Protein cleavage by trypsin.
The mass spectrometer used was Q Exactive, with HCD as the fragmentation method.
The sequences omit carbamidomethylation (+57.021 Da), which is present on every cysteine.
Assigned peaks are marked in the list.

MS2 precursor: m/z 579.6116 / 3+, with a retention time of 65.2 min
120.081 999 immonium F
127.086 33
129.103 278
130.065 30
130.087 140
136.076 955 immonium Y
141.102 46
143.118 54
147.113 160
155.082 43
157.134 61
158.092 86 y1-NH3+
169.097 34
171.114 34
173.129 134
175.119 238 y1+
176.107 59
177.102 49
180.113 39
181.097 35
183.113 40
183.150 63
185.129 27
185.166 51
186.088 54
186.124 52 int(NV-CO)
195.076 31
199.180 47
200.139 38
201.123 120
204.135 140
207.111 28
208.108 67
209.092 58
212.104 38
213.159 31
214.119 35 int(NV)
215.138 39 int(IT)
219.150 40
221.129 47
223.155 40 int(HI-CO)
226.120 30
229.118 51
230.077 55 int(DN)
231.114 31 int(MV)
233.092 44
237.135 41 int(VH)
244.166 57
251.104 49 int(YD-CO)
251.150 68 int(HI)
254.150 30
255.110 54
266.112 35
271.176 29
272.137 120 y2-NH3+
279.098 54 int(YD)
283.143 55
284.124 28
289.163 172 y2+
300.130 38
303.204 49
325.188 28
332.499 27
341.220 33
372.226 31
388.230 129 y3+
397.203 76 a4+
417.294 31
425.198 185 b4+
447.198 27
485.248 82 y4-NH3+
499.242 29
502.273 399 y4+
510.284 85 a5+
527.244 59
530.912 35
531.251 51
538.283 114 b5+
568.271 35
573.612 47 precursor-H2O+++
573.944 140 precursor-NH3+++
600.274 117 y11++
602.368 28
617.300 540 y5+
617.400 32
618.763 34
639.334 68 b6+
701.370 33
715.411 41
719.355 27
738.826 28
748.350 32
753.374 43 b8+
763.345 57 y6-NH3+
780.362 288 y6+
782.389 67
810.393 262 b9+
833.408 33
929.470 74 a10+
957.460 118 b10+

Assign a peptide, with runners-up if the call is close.
GMVHITGGGFYDNVNR
Confidence: 99%

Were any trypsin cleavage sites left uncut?
Missed cleavages: none.

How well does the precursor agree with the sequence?
The calculated m/z equals 579.6106; accordingly, the error equals +1.7 ppm.